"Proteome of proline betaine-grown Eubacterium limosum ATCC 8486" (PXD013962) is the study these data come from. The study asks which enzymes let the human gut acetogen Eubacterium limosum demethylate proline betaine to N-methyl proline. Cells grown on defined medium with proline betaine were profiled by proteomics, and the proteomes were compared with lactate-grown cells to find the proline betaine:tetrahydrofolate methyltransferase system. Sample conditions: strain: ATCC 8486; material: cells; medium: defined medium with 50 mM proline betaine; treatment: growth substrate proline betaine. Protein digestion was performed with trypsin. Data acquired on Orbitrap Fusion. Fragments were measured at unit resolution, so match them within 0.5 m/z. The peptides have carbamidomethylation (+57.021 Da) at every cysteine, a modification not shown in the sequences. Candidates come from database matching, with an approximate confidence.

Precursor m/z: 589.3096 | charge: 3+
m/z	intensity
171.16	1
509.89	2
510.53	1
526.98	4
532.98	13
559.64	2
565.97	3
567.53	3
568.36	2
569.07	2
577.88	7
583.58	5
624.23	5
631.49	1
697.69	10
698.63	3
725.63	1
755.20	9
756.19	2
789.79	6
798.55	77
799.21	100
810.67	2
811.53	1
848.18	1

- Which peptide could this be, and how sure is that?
  AVSDFLDHIHLELEK (high)

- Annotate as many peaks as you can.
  {"798.55": "y13++", "532.98": "y13+++", "697.69": "y11++", "755.20": "y12++", "624.23": "y10++", "583.58": "prec-H2O+++", "565.97": "y14+++", "567.53": "y9++", "810.67": "b14++", "171.16": "b2"}

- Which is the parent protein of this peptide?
  MarR family transcriptional regulator (PTZ04_14285, A0ABT5UR41), residues 170 to 184 (not unique: other genes encoding it, 2).

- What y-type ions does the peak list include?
  y9, y10, y11, y12, y13 and y14.